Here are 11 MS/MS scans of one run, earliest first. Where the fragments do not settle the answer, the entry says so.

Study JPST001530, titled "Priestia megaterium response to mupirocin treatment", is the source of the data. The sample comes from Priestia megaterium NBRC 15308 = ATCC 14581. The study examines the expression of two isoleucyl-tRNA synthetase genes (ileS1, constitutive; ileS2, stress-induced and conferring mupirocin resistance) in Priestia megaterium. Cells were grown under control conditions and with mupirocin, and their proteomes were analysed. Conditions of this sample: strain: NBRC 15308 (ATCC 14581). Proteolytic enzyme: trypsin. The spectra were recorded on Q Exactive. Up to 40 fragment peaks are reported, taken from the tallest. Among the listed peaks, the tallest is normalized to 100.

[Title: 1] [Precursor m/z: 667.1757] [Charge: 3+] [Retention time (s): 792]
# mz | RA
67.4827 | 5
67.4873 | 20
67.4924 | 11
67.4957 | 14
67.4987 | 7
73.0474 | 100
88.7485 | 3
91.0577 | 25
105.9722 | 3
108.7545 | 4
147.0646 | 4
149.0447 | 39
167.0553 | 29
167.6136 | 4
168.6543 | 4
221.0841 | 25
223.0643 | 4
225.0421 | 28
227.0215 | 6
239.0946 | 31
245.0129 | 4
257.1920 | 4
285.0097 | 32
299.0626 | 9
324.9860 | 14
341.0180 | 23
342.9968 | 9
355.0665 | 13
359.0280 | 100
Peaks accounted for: no ion series assigned
Peptide: unknown

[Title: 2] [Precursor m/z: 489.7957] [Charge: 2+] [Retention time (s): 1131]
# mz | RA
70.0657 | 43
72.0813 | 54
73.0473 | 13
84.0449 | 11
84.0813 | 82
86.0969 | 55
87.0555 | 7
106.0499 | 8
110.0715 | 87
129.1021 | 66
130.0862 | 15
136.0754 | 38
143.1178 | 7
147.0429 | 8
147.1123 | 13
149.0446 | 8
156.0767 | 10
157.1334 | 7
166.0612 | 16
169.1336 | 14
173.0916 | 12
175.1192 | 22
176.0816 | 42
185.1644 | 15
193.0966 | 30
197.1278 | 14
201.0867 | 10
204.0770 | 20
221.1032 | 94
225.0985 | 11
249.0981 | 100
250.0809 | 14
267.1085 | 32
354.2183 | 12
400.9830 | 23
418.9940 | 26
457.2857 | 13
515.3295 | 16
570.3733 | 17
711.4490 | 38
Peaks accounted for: no ion series assigned
Peptide: no reliable match

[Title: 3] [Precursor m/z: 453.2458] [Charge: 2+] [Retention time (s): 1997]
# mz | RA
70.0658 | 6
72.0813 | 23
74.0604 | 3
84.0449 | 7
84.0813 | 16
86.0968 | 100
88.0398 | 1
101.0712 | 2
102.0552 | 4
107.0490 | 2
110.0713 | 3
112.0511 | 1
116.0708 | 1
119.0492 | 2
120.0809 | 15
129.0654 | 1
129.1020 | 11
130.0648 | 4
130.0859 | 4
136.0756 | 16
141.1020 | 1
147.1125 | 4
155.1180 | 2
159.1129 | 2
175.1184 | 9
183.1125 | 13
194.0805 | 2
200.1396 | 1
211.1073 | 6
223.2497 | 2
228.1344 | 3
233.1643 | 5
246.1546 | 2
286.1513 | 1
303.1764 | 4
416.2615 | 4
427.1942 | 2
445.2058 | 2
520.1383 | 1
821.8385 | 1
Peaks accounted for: no ion series assigned
Peptide: no peptide assigned

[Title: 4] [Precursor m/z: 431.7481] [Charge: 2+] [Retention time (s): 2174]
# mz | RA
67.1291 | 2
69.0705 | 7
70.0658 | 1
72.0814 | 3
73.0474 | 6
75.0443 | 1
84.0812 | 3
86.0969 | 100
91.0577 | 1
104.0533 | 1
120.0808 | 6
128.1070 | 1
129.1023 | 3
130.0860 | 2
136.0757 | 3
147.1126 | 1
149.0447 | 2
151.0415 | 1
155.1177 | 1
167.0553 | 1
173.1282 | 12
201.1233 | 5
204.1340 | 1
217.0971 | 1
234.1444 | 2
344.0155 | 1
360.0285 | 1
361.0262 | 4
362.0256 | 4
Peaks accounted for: no ion series assigned
Peptide: none found

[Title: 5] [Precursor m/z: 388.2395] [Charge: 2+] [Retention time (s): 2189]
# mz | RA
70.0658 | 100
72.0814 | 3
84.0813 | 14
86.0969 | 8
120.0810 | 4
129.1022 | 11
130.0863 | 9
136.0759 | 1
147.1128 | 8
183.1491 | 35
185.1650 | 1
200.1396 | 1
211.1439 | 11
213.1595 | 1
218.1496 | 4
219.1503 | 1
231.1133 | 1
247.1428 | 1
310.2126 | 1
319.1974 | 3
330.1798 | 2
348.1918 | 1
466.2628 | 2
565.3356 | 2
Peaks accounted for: 70.0658 [immonium P]; 183.1491 [a2]; 84.0813 [immonium K-NH3]; 129.1022 [y1-H2O]; 211.1439 [b2]; 130.0863 [y1-NH3]; 86.0969 [immonium L/I]; 147.1128 [y1]; 120.0810 [immonium F]; 218.1496 [y2]; 565.3356 [y5]; 200.1396 [y2-H2O]; 219.1503 [y2 M+1]; 348.1918 [y3-NH3]
Peptide: IPSIFAK, 0.15; LPSLFAK, 0.15
The I/L forms fit the peaks equally well.

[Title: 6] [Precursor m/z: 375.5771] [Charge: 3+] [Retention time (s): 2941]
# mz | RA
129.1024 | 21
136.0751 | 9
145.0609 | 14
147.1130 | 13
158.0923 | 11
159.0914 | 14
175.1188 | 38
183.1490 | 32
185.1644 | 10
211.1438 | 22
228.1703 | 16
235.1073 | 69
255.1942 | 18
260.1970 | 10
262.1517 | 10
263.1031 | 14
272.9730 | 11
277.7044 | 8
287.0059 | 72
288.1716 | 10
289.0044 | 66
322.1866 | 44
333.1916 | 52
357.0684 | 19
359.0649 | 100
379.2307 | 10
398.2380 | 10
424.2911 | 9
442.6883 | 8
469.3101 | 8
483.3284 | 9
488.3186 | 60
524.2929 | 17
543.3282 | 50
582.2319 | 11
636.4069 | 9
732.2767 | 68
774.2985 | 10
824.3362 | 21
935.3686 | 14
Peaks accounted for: 333.1916 [y2]; 543.3282 [y4]; 129.1024 [y1-H2O]; 159.0914 [immonium W]; 147.1130 [y1]; 483.3284 [b4]
Peptide: IKQIVPIWK, 0.70

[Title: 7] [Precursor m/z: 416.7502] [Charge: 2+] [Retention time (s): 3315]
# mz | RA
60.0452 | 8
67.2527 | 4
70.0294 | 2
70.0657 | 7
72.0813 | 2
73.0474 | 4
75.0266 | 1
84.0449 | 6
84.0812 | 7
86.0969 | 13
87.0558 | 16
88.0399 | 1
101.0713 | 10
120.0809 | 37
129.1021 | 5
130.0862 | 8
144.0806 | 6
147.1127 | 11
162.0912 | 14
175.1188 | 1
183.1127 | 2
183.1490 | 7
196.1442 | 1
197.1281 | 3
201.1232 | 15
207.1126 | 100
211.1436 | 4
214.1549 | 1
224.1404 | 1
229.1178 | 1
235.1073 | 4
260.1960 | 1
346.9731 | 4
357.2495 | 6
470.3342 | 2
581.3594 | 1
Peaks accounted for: 207.1126 [a2]; 120.0809 [immonium F]; 86.0969 [immonium L/I]; 147.1127 [y1]; 101.0713 [immonium Q]; 130.0862 [y1-NH3]; 60.0452 [a1]; 183.1490 [internal LP-CO]; 84.0812 [immonium K-NH3]; 70.0657 [immonium P]; 357.2495 [y3]; 84.0449 [immonium Q-NH3]; 129.1021 [y1-H2O]; 211.1436 [internal LP]; 235.1073 [b2]; 470.3342 [y4]; 260.1960 [y2]; 581.3594 [y5-NH3]
Peptide: SFQLPIK, 0.80

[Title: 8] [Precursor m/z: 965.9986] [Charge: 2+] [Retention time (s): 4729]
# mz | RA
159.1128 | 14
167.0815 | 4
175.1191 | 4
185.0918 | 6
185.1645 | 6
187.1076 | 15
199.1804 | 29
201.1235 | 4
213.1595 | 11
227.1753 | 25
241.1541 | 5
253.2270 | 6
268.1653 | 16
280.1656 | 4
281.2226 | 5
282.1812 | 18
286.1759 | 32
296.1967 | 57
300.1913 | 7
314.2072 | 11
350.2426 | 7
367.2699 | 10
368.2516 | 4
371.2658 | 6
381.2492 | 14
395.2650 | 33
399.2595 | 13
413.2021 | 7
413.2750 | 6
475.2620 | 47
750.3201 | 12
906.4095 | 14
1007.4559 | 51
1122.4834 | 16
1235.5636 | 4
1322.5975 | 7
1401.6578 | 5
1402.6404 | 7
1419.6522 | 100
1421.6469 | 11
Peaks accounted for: no ion series assigned
Peptide: no reliable match

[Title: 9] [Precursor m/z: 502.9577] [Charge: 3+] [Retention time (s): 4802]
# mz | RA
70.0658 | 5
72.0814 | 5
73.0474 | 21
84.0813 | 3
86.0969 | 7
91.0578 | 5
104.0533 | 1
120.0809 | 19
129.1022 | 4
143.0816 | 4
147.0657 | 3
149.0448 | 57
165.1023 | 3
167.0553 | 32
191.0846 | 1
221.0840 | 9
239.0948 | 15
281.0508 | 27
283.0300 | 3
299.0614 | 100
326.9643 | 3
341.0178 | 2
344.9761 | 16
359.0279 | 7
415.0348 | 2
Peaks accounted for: no ion series assigned
Peptide: unassigned

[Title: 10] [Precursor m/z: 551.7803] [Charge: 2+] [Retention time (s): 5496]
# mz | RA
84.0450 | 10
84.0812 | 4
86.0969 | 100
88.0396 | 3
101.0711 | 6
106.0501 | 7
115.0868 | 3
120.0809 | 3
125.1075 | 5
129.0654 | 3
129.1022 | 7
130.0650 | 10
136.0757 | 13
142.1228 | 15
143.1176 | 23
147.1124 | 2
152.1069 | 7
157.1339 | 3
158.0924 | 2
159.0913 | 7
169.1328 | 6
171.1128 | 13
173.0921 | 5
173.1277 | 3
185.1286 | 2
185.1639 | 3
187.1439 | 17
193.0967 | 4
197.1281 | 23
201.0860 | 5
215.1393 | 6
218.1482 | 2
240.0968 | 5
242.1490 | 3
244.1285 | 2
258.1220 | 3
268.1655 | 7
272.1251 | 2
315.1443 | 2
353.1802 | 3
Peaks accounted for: no ion series assigned
Peptide: no reliable match

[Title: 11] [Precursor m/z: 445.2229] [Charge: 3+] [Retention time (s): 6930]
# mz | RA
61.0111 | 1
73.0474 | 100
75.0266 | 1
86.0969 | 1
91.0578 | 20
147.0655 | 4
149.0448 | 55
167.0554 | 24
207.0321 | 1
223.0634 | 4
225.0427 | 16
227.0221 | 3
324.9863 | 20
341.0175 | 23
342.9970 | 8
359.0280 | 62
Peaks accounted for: no ion series assigned
Peptide: unassigned